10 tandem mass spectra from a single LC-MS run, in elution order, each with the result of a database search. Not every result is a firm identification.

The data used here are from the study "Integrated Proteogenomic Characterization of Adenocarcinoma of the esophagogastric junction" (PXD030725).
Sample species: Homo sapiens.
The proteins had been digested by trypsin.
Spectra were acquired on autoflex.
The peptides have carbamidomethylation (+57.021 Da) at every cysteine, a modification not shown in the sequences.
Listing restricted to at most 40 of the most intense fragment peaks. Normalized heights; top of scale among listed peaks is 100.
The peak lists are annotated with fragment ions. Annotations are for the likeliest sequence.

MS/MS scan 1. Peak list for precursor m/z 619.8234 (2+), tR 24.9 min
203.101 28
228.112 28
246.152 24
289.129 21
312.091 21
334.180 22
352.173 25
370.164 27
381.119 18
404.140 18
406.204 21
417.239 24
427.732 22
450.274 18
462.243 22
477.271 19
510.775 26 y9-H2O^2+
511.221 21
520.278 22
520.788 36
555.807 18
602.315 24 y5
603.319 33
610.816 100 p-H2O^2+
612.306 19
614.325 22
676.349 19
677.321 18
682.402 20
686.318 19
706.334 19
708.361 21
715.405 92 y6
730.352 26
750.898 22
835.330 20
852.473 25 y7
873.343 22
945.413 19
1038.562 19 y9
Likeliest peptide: EASVHIQLEGR [0.60]

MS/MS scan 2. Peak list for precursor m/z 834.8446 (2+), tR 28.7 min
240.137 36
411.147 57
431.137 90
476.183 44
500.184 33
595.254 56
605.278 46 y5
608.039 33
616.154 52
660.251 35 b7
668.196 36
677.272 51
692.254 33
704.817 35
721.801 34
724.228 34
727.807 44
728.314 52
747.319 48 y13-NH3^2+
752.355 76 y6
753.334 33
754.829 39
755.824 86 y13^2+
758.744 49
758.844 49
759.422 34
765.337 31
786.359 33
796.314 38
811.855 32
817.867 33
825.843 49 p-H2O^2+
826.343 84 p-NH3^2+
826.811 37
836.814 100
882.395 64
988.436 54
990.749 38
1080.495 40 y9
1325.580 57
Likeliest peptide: SAN(deam)AEDAQEFSDVER [0.60]

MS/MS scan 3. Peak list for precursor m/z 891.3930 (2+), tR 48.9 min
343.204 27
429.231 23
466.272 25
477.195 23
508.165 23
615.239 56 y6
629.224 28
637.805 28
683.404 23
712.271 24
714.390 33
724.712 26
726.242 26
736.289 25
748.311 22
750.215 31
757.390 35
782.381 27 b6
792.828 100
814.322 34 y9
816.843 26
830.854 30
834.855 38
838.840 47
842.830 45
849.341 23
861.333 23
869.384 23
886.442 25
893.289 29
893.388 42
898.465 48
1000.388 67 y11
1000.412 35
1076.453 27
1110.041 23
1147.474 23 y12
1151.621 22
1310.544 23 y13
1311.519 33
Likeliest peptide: VVICYFGEGAASEGDAH [0.80]

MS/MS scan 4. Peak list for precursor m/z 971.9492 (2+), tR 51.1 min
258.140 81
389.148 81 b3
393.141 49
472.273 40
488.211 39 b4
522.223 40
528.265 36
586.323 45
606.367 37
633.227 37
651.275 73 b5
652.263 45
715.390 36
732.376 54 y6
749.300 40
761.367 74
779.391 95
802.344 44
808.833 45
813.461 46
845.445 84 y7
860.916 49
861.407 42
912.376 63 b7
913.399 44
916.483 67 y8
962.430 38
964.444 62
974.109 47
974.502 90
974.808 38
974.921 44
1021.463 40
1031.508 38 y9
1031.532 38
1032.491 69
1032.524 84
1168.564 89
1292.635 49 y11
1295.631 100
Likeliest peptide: MQEVYNFN(deam)AINNSEIR [0.75]

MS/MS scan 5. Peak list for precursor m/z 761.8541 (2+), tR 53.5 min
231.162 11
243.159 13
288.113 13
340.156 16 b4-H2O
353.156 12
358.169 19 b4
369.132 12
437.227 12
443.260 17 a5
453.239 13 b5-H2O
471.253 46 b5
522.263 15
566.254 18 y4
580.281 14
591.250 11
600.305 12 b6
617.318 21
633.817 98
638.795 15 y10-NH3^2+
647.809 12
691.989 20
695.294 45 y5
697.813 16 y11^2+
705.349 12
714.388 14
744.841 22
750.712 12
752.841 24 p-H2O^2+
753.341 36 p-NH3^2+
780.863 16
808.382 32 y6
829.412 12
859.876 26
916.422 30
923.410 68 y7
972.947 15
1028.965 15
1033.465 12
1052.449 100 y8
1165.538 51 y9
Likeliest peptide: AGTQIEN(deam)IEEDFR [0.99]

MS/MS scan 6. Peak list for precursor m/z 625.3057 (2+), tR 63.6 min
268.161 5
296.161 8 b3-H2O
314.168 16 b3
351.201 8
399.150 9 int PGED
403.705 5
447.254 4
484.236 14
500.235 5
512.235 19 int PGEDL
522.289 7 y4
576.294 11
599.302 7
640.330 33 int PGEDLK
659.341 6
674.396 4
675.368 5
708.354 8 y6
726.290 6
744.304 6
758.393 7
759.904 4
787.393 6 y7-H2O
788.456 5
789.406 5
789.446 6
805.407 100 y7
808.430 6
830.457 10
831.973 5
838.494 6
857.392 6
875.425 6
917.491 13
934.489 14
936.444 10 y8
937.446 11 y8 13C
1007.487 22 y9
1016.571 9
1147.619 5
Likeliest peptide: ELAMPGEDLKF [0.99]

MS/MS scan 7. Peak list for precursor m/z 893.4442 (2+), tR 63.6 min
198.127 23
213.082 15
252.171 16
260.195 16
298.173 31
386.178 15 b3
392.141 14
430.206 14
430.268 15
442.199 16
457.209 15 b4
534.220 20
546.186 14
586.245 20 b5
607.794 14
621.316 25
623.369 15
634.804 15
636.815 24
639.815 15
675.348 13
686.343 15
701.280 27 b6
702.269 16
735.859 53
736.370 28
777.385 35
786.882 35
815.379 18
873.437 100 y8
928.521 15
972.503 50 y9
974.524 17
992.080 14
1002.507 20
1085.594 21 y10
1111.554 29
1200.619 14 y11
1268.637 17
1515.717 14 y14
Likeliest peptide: (+26)-MLDAEDIVGTARPDEK [0.40]

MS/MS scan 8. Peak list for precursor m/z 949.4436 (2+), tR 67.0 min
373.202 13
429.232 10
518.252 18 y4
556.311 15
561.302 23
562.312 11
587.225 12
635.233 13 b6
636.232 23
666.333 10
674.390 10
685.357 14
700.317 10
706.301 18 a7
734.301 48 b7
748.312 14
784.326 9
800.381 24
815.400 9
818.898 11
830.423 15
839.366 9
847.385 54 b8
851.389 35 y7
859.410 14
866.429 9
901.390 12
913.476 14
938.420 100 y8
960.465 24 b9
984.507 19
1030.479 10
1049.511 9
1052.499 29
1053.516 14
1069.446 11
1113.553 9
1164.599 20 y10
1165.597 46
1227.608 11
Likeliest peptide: FDGGEEVLISGEFN(deam)DLR [0.65] / FDGGEEVLISGEFNDLR(cit) [0.15]
Positional isomers that this scan does not fully resolve.

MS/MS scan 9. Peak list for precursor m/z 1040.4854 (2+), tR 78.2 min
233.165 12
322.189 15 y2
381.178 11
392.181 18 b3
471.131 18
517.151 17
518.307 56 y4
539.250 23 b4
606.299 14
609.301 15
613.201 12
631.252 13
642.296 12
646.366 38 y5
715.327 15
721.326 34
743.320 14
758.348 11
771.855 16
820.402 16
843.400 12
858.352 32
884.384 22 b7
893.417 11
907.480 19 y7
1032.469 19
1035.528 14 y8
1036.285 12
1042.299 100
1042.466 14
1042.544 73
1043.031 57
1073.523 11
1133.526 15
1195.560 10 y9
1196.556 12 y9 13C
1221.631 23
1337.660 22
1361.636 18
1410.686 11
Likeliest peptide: YEVFMDVCQNFQPVFR as its M+1 isotope [0.99]

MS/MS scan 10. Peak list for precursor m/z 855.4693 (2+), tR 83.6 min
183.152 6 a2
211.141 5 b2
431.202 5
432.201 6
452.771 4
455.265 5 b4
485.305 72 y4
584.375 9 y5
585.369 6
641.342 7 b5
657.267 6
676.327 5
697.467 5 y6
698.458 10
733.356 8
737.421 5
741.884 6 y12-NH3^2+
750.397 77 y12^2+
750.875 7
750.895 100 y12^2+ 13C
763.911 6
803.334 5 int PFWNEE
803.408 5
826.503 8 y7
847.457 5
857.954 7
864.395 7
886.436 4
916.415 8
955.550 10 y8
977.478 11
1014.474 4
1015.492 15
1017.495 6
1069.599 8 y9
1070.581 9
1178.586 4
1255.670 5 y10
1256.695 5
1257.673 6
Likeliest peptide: (+26)-ALPFWNEEIVPQIK [0.85]